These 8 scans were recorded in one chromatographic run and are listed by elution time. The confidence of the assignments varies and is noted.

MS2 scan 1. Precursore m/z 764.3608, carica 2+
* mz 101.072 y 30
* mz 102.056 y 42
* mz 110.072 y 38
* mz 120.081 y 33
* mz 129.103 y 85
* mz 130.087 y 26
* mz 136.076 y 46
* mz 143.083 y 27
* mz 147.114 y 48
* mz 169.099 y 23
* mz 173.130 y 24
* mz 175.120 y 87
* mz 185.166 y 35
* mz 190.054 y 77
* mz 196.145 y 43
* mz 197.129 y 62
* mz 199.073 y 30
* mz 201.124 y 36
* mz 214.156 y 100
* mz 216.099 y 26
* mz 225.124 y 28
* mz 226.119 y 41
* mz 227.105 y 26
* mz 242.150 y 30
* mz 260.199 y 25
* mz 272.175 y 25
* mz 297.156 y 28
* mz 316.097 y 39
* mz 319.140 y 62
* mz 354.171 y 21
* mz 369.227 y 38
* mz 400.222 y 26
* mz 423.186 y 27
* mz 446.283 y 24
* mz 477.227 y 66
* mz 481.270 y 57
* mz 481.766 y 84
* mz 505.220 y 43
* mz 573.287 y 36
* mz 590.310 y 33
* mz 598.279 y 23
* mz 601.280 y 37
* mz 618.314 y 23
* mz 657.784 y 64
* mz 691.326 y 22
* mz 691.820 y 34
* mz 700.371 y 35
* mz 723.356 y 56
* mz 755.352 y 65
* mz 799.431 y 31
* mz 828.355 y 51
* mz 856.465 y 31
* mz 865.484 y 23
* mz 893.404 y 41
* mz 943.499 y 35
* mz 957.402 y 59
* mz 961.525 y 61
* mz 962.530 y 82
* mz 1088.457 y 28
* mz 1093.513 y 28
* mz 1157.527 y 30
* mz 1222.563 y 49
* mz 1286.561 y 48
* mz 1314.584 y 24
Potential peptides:
- QIESLETEM(+15.99)EFR	probable
Interpreted peaks: y1 at 175.120 | y6 at 828.355 | y7 at 957.402 | y9 at 1157.527 | y10 at 1286.561 | b2 at 242.150 | y7-64 at 893.404 | y9-64 at 1093.513 | y10-64 at 1222.563 | y11-18^2+ at 691.326 | y11-17^2+ at 691.820 | b2-17 at 225.124 | b3-17 at 354.171 | a1 at 101.072 | a2 at 214.156 | parent-18^2+ at 755.352 | imm. E at 102.056 | imm. F at 120.081

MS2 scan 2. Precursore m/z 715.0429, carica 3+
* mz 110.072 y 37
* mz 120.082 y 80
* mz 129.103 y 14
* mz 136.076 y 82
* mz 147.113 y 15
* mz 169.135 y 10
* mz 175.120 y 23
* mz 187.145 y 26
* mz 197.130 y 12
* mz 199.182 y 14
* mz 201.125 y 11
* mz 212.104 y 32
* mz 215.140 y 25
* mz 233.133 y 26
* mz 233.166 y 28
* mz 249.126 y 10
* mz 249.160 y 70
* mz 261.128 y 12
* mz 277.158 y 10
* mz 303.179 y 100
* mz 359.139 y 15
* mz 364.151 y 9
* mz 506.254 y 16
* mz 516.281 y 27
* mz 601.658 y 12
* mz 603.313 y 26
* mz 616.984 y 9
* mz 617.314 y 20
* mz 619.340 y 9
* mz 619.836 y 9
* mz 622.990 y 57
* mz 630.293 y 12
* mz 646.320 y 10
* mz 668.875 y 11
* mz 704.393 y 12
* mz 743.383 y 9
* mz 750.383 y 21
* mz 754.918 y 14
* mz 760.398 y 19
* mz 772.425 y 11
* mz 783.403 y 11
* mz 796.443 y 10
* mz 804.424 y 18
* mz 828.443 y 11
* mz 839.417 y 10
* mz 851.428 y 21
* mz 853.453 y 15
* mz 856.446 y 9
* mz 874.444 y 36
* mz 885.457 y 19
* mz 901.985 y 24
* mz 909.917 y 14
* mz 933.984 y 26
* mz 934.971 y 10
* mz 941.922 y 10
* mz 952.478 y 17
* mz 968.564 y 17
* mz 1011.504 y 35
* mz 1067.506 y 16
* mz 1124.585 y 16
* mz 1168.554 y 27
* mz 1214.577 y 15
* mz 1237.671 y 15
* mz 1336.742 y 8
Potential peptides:
- LYPNM(+15.99)TAVLLHNTQLDQR	confident
Interpreted peaks: y1 at 175.120 | y2 at 303.179 | y6 at 760.398 | y7 at 874.444 | y8 at 1011.504 | y8^2+ at 506.254 | y9 at 1124.585 | y10 at 1237.671 | y10^2+ at 619.340 | y11 at 1336.742 | y11^2+ at 668.875 | y12^2+ at 704.393 | y13^2+ at 754.918 | y14^2+ at 828.443 | y15^2+ at 885.457 | y16^2+ at 933.984 | y16^3+ at 622.990 | b2 at 277.158 | y15-64^2+ at 853.453 | y16-64^2+ at 901.985 | a2 at 249.160 | PN internal at 212.104 | PNM(+15.99) internal at 359.139 | PNM(+15.99)TAV internal at 630.293 | imm. H at 110.072 | imm. Y at 136.076 | y10^2+ 13C at 619.836
Probably mixed in: LTFDTTFSPNTGK [z=2] - y1 at 147.113 | b2 at 215.140 | y5 at 516.281 | y6 at 603.313 | y7 at 750.383 | y8 at 851.428 | y9 at 952.478 | y10 at 1067.506 | y11 at 1214.577

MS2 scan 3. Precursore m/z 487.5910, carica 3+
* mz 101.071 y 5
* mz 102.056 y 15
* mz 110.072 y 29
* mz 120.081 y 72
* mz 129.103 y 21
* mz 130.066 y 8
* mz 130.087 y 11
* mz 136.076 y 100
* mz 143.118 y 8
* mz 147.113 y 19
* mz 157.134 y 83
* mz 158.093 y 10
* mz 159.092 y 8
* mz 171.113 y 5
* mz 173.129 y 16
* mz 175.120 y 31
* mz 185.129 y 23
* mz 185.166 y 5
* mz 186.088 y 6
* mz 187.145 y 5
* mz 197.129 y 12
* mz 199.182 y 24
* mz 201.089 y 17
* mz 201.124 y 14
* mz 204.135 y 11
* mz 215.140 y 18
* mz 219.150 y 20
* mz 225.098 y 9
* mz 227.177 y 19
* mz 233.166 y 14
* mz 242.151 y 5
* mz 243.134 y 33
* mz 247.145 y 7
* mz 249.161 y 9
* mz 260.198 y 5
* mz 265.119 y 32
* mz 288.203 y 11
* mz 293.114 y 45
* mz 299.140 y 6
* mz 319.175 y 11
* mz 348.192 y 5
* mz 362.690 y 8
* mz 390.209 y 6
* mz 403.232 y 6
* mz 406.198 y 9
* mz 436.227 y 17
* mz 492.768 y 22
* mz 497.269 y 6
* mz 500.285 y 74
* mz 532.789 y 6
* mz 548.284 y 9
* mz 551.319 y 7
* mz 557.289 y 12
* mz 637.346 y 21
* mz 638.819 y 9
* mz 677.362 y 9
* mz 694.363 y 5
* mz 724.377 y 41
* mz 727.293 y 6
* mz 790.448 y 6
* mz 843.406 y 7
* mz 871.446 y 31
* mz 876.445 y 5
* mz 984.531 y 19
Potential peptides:
- ALYELFSHPVER	confident
Interpreted peaks: y1 at 175.120 | y3 at 403.232 | y4 at 500.285 | y5 at 637.346 | y5^2+ at 319.175 | y6 at 724.377 | y6^2+ at 362.690 | y7 at 871.446 | y7^2+ at 436.227 | y8 at 984.531 | y8^2+ at 492.768 | y9^2+ at 557.289 | y10^2+ at 638.819 | b2 at 185.129 | b3 at 348.192 | y1-17 at 158.093 | y9-18^2+ at 548.284 | a2 at 157.134 | PV internal at 197.129 | EL-28 internal at 215.140 | SH internal at 225.098 | EL internal at 243.134 | YE-28 internal at 265.119 | YE internal at 293.114 | LYE internal at 406.198 | imm. E at 102.056 | imm. H at 110.072 | imm. F at 120.081 | imm. Y at 136.076

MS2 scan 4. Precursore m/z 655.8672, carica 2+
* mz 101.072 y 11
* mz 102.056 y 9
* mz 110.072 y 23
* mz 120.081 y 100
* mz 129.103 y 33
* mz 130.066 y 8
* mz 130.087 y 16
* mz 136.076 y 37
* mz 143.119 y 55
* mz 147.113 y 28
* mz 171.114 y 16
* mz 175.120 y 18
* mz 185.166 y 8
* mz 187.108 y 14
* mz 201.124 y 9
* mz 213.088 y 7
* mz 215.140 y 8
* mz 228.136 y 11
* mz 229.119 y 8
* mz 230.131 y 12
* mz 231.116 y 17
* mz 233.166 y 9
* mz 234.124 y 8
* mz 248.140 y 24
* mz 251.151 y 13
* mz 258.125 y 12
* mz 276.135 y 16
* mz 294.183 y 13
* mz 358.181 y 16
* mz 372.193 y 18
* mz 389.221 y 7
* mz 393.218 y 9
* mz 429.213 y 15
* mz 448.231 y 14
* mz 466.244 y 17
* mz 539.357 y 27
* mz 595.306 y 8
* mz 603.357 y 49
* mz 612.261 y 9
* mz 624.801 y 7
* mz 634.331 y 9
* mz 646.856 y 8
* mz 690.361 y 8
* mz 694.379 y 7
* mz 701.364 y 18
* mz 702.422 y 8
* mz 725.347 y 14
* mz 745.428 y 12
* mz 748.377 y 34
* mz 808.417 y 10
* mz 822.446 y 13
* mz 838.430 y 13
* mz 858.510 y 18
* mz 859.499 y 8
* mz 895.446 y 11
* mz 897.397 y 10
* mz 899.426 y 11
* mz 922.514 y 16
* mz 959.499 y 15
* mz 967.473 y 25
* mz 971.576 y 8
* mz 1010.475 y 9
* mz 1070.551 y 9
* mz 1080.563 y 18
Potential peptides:
- QFLGYVPIM(+15.99)VK	confident
Interpreted peaks: y1 at 147.113 | y3 at 393.218 | y5 at 603.357 | y6 at 702.422 | y8 at 922.514 | b2 at 276.135 | b3 at 389.221 | y1-18 at 129.103 | y1-17 at 130.087 | y5-64 at 539.357 | y8-64 at 858.510 | b2-18 at 258.125 | b3-17 at 372.193 | b4-17 at 429.213 | b6-18 at 690.361 | a1 at 101.072 | a2 at 248.140 | parent-18^2+ at 646.856 | PIM(+15.99) internal at 358.181 | imm. F at 120.081 | imm. Y at 136.076

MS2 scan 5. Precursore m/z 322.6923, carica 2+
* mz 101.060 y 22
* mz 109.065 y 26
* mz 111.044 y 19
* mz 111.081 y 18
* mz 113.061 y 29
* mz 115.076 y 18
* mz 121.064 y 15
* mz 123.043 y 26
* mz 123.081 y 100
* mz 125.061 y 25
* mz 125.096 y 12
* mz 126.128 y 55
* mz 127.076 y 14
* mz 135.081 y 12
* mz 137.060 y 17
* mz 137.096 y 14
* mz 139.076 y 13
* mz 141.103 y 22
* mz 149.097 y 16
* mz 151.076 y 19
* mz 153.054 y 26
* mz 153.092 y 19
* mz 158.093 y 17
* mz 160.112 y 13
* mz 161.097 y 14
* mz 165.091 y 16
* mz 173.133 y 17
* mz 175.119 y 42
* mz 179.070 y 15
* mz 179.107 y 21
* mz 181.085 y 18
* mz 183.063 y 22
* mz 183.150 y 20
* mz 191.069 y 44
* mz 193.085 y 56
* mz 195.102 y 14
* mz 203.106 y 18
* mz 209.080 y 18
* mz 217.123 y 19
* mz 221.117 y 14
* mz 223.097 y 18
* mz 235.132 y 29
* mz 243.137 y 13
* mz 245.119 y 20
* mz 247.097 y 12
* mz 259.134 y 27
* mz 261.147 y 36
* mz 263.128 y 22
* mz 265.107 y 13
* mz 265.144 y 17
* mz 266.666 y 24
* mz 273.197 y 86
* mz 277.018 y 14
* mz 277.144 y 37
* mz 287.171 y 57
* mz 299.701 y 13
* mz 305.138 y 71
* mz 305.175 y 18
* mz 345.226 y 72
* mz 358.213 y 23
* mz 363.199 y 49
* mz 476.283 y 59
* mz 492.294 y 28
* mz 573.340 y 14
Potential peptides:
- APSGGKK	likely
Interpreted peaks: y5 at 476.283 | y6 at 573.340 | y6^2+ at 287.171 | a2 at 141.103

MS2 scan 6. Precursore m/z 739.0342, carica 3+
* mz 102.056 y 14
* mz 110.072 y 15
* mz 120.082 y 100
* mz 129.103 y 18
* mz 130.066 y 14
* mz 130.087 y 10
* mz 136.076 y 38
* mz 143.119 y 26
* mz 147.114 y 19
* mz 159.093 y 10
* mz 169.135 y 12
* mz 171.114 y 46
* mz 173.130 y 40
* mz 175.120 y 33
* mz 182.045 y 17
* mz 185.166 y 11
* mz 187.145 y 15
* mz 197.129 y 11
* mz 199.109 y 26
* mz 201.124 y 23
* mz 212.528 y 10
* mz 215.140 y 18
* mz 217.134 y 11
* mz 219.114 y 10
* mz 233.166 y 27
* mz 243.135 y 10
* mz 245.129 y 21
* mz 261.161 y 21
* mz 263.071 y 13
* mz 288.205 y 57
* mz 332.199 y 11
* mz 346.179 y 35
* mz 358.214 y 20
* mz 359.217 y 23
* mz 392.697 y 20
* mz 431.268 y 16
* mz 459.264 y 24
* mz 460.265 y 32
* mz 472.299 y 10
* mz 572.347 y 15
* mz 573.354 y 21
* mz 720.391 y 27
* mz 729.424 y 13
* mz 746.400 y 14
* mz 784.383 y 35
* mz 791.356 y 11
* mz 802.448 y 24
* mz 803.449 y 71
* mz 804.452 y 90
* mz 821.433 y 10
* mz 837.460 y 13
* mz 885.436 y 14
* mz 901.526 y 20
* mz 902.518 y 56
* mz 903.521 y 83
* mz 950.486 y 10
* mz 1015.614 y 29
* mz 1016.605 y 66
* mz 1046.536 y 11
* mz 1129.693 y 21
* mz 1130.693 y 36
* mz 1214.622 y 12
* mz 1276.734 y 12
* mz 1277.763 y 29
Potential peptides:
- AVAGEFSEPVTLETPAFM(+15.99)FR	probable
Interpreted peaks: y1 at 175.120 | y6 at 784.383 | y6^2+ at 392.697 | y7 at 885.436 | b2 at 171.114 | b8 at 791.356 | y6-64 at 720.391 | y7-64 at 821.433 | a2 at 143.119 | imm. E at 102.056 | imm. F at 120.082

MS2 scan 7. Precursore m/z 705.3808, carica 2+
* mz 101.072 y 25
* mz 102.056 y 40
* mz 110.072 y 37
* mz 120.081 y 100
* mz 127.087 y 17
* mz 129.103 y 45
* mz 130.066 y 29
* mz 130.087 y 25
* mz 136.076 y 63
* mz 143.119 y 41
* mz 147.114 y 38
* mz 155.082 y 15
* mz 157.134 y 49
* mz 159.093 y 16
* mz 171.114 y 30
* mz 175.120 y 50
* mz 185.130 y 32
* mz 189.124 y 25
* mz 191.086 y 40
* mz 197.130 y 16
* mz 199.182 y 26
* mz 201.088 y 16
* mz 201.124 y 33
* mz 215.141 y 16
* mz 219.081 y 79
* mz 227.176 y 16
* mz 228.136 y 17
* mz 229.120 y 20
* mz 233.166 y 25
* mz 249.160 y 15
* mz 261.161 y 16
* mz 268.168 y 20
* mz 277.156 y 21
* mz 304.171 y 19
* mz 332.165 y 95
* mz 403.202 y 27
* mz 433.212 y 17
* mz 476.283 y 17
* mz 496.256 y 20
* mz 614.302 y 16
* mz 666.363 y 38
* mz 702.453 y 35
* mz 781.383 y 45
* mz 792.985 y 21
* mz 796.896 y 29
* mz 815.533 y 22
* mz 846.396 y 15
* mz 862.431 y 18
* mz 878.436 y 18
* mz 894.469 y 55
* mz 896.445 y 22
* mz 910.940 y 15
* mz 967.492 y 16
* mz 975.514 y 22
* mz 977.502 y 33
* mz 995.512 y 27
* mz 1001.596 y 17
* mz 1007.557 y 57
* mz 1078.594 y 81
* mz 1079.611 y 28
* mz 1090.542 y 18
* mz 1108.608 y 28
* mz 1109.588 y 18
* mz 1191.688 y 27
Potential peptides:
- M(+15.99)ALALLDAVSSFR	confident
Interpreted peaks: y1 at 175.120 | y4 at 496.256 | y6 at 666.363 | y7 at 781.383 | y8 at 894.469 | y9 at 1007.557 | y10 at 1078.594 | y11 at 1191.688 | b2 at 219.081 | b3 at 332.165 | b4 at 403.202 | b2-64 at 155.082 | b3-64 at 268.168 | a2 at 191.086 | a3 at 304.171 | imm. F at 120.081

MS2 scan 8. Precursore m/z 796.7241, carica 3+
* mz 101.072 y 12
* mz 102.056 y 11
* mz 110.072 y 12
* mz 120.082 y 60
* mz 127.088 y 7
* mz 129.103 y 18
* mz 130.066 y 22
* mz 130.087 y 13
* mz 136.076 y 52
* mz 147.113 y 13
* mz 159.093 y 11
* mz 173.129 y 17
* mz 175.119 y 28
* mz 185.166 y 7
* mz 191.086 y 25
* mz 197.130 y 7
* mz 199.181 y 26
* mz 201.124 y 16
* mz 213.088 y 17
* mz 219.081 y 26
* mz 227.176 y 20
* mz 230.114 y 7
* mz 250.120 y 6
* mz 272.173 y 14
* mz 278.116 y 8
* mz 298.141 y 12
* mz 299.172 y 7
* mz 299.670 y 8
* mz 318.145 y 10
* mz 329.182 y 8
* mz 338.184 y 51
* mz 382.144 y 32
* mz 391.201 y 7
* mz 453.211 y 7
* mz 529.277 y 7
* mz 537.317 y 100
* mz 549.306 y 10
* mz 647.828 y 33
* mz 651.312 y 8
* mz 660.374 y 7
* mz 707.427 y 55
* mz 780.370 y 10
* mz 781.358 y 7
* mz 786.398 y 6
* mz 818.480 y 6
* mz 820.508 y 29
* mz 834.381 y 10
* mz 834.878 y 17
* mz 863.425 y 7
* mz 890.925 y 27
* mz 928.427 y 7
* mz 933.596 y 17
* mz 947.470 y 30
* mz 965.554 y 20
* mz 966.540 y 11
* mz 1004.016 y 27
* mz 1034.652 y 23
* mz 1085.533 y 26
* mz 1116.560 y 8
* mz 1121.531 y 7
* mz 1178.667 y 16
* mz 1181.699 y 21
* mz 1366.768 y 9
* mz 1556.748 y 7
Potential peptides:
- M(+15.99)AYLLIEEDIRDLAASDDYR	probable
Interpreted peaks: y1 at 175.119 | y2 at 338.184 | y3 at 453.211 | y11^2+ at 647.828 | y14^2+ at 834.381 | y15^2+ at 890.925 | y16^2+ at 947.470 | y17^2+ at 1004.016 | y18^2+ at 1085.533 | b2 at 219.081 | b3 at 382.144 | b3-64 at 318.145 | a2 at 191.086 | AAS internal at 230.114 | imm. E at 102.056 | imm. Y at 136.076 | y14^2+ 13C at 834.878

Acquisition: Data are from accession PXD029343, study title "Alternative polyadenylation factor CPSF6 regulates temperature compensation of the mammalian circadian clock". Species of origin: Homo sapiens. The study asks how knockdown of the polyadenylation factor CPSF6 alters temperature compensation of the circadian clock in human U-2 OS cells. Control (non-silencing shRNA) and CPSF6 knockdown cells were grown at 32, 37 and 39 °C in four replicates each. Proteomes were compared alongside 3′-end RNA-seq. The sample: strain: U-2 OS; material: cells. Enzymatic digestion was performed using trypsin. MS instrument: Q Exactive HF | fragmentation: HCD.